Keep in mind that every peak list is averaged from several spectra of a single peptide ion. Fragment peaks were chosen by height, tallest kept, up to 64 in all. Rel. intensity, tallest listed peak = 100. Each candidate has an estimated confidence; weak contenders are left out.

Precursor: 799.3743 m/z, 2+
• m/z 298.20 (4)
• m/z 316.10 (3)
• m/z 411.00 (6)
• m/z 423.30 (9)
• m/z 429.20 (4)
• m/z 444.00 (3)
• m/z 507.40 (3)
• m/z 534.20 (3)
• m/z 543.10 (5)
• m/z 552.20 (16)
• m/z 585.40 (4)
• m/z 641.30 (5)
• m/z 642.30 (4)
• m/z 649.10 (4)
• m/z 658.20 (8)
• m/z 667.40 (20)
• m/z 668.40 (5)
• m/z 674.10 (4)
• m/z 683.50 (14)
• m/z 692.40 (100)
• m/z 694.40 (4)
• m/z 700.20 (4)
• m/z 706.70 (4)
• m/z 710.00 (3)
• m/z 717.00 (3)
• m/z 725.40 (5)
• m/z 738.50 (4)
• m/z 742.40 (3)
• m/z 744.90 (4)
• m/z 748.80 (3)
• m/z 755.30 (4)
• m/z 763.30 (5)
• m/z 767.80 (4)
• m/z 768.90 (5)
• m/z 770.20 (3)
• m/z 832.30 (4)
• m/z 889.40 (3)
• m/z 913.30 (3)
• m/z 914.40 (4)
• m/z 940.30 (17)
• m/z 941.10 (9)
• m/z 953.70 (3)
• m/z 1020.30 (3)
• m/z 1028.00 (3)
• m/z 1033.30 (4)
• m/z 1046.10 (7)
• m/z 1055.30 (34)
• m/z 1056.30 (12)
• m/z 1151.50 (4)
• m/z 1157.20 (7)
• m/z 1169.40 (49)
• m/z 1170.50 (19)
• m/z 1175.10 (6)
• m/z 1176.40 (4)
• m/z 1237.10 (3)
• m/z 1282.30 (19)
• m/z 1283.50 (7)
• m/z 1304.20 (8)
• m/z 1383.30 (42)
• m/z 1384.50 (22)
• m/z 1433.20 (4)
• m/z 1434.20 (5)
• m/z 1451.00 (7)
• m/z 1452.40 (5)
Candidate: TITLNDC[+57.0215]LDEFEK
Posterior probability: 0.99
Formula: C68H108N16O26S | Matched intensity: 74% | Backbone bonds with an ion: 9 of 12 | From protein: Probable ubiquitin carboxyl-terminal hydrolase 12 (ubp12, O60079) | Organism: Schizosaccharomyces pombe
Ions assigned:
423.30: y3
552.20: y4
667.40: y5
940.30: y7
1055.30: y8
1169.40: y9
1282.30: y10
1383.30: y11
692.40: y11 2+
748.80: y12 2+
316.10: b3
429.20: b4
543.10: b5
658.20: b6
534.20: y4-H2O
649.10: y5-H2O
763.30: y6-NH3
683.50: y11-H2O 2+
298.20: b3-H2O
411.00: b4-H2O
641.30: b6-NH3
913.30: b8-H2O
914.40: b8-NH3
668.40: y5 isotope
1056.30: y8 isotope
1170.50: y9 isotope
1283.50: y10 isotope
1384.50: y11 isotope

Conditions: Species: Schizosaccharomyces pombe. The experiment used CID for fragmentation. Fragment masses are of low resolution, good to about 0.5 m/z.